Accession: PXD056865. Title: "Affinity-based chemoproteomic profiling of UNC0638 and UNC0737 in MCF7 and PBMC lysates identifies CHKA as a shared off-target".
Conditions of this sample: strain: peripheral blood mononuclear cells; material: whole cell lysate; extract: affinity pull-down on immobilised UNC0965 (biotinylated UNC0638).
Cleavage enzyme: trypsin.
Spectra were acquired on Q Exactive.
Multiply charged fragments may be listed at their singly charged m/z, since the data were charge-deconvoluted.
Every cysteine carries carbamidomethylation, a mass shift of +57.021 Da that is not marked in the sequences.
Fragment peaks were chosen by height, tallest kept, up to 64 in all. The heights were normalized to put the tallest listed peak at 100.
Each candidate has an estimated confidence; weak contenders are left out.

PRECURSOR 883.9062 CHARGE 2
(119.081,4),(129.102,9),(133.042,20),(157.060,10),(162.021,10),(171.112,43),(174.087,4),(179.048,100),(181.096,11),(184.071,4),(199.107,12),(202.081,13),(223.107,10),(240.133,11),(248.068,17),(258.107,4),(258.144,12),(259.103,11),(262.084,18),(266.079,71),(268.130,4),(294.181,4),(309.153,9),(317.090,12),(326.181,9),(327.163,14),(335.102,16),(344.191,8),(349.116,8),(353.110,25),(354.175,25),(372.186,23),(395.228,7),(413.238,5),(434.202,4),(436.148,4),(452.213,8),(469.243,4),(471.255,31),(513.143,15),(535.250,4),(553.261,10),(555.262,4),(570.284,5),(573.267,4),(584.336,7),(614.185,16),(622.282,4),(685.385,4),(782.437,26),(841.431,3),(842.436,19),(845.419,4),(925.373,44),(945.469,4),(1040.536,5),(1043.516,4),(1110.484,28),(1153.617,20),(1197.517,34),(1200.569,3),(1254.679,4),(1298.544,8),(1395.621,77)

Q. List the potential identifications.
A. LGSNPTSGKPTITCSSC
Est. probability: 0.99
Other possibilities: none found

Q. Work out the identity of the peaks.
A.
179.048: y_1
266.079: y_2
353.110: y_3
513.143: y_4
614.185: y_5
925.373: y_8
1110.484: y_10
1197.517: y_11
1395.621: y_13
171.112: b_2
258.144: b_3
372.186: b_4
469.243: b_5
570.284: b_6
842.436: b_9
1040.536: b_11
1153.617: b_12
1254.679: b_13
248.068: y_2-H2O
335.102: y_3-H2O
240.133: b_3-H2O
354.175: b_4-H2O
452.213: b_5-NH3
553.261: b_6-NH3
344.191: a_4
174.087: SN-CO internal
181.096: PT-H2O internal
184.071: SN-H2O internal
199.107: PT internal
202.081: SN internal
259.103: GSN internal
262.084: TC internal
349.116: TCS internal
413.238: PTIT internal
436.148: TCSS internal
471.255: PTSGK internal
573.267: PTITC internal
133.042: imm. C(cam)

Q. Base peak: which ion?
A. m/z 179.048 represents y_1, namely the last residue (C), charge 1+.